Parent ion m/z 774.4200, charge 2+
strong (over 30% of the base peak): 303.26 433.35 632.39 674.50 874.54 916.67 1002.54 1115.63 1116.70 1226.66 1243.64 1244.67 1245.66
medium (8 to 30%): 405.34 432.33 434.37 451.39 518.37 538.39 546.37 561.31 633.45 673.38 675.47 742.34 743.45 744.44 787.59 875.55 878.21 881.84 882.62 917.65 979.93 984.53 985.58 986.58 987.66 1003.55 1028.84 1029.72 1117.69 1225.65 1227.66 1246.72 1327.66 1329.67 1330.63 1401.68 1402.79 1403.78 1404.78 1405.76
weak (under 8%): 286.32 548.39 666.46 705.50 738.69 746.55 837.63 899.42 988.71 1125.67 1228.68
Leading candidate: (itraq8)-QLQLEAEEQR 99%
Elemental formula: C58[13C]7H110N19[15N]O23
Precursor mass error: -0.2 ppm
Matched intensity: 54%
Bond coverage: 8 of 9
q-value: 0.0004
Source protein: Leucine rich repeat containing 47 (Lrrc47, F1LT49)
Order not shown by the fragments: Q9-R10
Peak identities: y2-NH3 286.32; y2 303.26; a1 405.34; y3 432.33; b1 433.35; b1 isotope 434.37; a2 518.37; b2 546.37; y4 561.31; y5 632.39; y5 isotope 633.45; b3 674.50; b3 isotope 675.47; y6-H2O 743.45; b4 787.59; y7 874.54; y7 isotope 875.55; b5 916.67; b5 isotope 917.65; y8-H2O 984.53; y8-NH3 985.58; y8-NH3 isotope 986.58; b6 987.66; b6 isotope 988.71; y8 1002.54; y8 isotope 1003.55; y9 1115.63

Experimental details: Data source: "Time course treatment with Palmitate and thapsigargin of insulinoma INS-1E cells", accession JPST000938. The sample was obtained from Rattus rattus. The sample: material: INS-1E insulinoma cells; strain: INS-1E. The sample was digested using trypsin. Acquired on LTQ Orbitrap Velos with CID. Fragment m/z values are accurate only to about 0.5.